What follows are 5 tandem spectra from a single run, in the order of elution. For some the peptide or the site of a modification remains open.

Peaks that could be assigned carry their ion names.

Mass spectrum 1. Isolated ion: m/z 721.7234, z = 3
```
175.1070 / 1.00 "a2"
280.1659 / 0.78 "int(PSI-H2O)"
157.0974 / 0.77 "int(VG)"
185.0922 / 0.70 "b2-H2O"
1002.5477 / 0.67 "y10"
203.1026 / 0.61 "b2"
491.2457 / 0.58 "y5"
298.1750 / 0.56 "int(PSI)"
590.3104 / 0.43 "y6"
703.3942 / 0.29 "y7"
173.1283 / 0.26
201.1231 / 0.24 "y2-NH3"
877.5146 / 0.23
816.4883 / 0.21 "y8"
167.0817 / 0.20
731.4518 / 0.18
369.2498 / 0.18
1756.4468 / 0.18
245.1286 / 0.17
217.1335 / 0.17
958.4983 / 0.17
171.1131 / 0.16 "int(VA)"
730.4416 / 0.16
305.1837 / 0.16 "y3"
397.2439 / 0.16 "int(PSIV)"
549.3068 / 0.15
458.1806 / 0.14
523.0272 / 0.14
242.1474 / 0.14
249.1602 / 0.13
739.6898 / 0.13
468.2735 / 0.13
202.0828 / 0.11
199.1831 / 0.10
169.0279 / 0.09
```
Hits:
  TTPSIVAFTDKGEILVGESAK	0.90

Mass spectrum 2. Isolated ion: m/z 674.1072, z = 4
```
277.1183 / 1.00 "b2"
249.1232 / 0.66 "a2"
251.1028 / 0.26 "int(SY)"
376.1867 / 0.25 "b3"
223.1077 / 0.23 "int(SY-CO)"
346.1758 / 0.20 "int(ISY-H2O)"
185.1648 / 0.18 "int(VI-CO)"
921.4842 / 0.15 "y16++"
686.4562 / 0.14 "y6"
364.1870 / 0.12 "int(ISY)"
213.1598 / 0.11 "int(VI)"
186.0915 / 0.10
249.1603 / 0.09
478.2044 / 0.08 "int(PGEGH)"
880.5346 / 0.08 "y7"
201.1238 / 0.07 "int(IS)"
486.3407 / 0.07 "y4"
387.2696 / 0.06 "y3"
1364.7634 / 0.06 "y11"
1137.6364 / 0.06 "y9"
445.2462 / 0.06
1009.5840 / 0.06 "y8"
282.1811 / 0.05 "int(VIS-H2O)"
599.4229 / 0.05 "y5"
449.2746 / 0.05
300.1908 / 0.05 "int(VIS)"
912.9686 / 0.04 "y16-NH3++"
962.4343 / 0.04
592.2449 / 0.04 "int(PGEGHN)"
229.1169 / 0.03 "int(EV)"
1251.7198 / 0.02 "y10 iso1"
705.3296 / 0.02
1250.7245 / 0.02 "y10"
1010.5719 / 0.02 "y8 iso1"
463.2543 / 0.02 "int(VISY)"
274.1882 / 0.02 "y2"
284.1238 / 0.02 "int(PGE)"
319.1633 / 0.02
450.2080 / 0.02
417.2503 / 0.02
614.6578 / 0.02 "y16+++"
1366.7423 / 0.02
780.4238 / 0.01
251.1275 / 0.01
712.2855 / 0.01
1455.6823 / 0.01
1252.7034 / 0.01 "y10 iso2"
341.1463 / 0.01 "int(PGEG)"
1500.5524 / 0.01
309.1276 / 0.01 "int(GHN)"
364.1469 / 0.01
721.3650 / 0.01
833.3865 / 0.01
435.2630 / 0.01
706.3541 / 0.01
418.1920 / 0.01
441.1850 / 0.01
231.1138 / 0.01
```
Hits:
  FEVISYIPGEGHNLQEH[Carbamidomethyl]SIVLVR	0.90

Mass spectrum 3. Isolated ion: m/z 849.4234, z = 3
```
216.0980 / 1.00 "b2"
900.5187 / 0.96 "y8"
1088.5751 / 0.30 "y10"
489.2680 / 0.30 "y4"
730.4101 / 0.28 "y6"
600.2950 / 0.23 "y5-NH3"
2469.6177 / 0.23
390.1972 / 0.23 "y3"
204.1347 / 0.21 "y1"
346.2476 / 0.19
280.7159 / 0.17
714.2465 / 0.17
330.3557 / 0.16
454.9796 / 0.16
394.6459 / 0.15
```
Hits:
  SQASSLGQAIANTNDGMGIIQVADK[Carbamidomethyl]	0.20
  SQASSLGQAIANTNDGMGIIQVAD[Carbamidomethyl]K	0.20
Too few site-determining ions to place the modification firmly.

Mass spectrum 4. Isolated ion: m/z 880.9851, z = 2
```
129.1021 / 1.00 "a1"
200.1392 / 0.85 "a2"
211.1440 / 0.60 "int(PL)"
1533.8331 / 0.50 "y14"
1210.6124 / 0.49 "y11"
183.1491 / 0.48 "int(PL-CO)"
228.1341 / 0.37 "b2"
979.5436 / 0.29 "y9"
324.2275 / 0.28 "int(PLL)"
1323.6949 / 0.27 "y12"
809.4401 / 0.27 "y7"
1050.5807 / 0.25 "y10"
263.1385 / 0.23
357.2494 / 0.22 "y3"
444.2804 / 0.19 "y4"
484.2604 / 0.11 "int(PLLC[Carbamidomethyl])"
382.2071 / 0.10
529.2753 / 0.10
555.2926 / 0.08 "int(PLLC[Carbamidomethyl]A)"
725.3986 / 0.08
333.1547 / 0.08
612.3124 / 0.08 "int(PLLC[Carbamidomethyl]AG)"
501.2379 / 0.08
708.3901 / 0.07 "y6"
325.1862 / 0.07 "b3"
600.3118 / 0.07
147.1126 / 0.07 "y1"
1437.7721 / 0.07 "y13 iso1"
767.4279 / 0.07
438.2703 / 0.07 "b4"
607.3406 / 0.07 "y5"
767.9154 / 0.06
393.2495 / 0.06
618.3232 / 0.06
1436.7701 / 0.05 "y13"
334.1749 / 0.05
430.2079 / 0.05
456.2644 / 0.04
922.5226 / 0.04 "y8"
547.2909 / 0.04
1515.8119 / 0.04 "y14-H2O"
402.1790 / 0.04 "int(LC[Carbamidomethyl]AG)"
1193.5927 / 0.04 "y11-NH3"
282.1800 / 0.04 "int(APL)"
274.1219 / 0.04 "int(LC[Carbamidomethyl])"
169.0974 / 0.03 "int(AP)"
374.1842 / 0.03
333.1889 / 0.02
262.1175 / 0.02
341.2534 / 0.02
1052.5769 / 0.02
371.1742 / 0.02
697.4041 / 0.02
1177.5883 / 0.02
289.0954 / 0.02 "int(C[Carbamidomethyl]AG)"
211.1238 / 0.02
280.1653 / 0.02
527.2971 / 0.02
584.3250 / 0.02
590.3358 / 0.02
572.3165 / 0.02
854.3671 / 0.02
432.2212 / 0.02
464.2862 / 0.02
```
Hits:
  [Carbamidomethyl]-VAPLLC[Carbamidomethyl]AGITTYSPLK	0.65

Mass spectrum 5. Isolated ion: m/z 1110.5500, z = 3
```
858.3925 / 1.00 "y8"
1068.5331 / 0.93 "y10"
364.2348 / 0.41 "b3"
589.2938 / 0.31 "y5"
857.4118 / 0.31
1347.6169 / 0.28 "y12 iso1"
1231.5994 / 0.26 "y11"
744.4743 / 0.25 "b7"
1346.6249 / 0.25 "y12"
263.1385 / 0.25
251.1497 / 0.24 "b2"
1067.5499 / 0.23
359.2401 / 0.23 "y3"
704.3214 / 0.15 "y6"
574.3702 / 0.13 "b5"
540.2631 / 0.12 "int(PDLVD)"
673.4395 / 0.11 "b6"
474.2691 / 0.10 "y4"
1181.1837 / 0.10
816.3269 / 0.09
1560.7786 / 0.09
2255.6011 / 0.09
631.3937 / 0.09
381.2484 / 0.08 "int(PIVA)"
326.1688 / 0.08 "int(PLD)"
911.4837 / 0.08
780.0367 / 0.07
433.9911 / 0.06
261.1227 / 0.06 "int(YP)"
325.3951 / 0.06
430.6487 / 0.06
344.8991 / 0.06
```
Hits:
  LHIPIVAPLDTNC[Carbamidomethyl]DPDLVDYPIPGN[Deamidated]DDAIR	0.90

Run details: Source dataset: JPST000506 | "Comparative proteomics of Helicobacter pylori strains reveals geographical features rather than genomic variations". The sample: organism: Helicobacter pylori. The peptides result from digestion with trypsin.